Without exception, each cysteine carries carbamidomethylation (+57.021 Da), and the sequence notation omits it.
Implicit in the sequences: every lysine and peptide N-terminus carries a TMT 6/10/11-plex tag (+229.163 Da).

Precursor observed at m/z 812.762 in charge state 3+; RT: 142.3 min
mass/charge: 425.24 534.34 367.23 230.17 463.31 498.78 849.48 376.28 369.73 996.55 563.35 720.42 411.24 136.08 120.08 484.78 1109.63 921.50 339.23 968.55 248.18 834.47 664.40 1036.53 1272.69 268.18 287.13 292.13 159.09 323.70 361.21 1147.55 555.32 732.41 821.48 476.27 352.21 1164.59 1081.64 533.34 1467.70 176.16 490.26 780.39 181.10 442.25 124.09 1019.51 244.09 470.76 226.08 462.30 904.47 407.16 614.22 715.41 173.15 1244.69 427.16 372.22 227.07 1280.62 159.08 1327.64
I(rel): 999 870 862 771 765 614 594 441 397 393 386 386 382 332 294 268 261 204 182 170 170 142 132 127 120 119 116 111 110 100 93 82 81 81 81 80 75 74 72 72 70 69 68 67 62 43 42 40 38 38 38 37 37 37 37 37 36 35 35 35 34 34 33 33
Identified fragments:
ion	m/z
imm F	120.08
imm Y	136.08
TG internal	159.08
imm W	159.09
cleaved tag	230.17
QD internal	244.09
TGQ internal	287.13
YQ internal	292.13
b4-H2O^2+	323.70
a1	339.23
b5-H2O^2+	352.21
b5^2+	361.21
b1	367.23
y1	376.28
YQD internal	407.16
b6^2+	425.24
y2	463.31
b7-NH3^2+	490.26
b7^2+	498.78
y3	534.34
b8^2+	555.32
b3	563.35
b4	664.40
y4	720.42
a6	821.48
y5	834.47
b6	849.48
y6-NH3	904.47
y6	921.50
a7	968.55
b7	996.55
y7-NH3	1019.51
y7	1036.53
a8	1081.64
b8	1109.63
y8-NH3	1147.55
y8	1164.59
a9	1244.69
b9	1272.69
y9	1327.64
Sequence: HPVTGQFLYQDSNWASK
Match confidence: 0.99
Mods: only the fixed ones; Elemental formula: C106[13C]8H168N26[15N]2O31; Monoisotopic mass: 2435.2639 Da; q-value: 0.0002; Protein: Transferrin receptor protein 1 (TFRC, P02786); Residues: 515-531; Taxon: Homo sapiens; Order taken from the database: P2-V3

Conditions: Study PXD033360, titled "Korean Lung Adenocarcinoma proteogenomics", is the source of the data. The sample was taken from Homo sapiens. The digest was prepared with trypsin. For these measurements the instrument was Q Exactive and fragmentation was done by HCD.